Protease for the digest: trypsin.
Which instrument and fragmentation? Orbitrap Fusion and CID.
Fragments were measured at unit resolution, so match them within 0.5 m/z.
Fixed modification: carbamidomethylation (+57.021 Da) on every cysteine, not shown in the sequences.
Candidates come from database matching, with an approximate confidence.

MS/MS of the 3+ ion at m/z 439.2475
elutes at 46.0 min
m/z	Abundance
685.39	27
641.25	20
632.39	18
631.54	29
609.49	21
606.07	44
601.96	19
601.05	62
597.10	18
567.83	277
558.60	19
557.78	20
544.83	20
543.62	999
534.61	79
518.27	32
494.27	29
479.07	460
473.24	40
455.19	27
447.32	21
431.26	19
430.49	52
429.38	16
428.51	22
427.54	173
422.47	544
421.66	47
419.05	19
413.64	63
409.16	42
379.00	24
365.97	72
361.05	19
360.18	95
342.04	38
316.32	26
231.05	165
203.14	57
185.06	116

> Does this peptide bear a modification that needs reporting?
Modifications to report: none.

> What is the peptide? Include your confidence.
DDEIIVIAGKDK
Est. probability: 0.99

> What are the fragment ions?
- a_2, 203.14
- b_2, 231.05
- y_6 2+, 316.32
- b_3, 360.18
- b_3 M+1, 361.05
- y_7 2+, 365.97
- y_8 2+, 422.47
- y_4, 447.32
- b_4, 473.24
- y_9 2+, 479.07
- y_5, 518.27
- y_10 2+, 543.62
- y_11 2+, 601.05
- y_6, 631.54
- b_6, 685.39

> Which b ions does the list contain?
b2, b3, b4 and b6.